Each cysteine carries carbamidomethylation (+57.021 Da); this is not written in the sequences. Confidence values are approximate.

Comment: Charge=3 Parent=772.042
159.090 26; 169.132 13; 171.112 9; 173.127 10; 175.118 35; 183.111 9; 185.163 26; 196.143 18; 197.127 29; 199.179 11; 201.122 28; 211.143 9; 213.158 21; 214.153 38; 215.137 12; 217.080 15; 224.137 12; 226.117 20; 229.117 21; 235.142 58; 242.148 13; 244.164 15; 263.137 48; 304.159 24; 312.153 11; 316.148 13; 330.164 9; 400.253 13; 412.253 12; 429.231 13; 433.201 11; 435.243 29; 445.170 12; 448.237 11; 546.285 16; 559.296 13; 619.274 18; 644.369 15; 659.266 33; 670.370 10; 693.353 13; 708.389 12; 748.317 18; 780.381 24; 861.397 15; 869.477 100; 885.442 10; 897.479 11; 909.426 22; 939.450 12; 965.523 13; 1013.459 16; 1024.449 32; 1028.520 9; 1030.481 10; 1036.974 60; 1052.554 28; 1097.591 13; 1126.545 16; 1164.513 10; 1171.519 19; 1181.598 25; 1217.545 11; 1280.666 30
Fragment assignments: 175.118 [y1+ +R], 304.159 [y2+ +E], 433.201 [y3+ +E], 546.285 [y4+ +I], 693.353 [y5+ +F], 780.381 [y6+ +S], 909.426 [y7+ +E], 1024.449 [y8+ +D], 1171.519 [y9+ +F], 1036.974 [y17++], 242.148 [b2+ +QL], 1030.481 [b9+], 224.137 [b2-H2O+], 1013.459 [b9-NH3+], 1126.545 [b10-NH3+], 214.153 [a2+]
Proposed sequence: QLPFRSDEGLFDESFIEER - 90%
Modified residues: none
Calculated monoisotopic mass: 2313.0913 Da
Explained intensity: 28%
Bond coverage: 11 of 18
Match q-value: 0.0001
Measured neutral mass: 2313.104 Da
Apparently also in the isolation window: YVVESTGVFLSVDK/2 at m/z 771.90, with 263.137 [b2+], 448.237 [y4+], 708.389 [y6+], 965.523 [y9+], 1052.554 [y10+], 1181.598 [y11+], 1280.666 [y12+]

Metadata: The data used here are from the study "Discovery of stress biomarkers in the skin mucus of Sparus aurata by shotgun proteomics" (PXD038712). organism=Sparus aurata. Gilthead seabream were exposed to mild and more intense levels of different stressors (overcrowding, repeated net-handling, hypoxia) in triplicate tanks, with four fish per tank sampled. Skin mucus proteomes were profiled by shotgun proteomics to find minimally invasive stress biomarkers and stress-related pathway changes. Sample details: material: skin mucus; treatment: hypoxia. The enzyme used for digestion was trypsin. Data acquired on Q Exactive.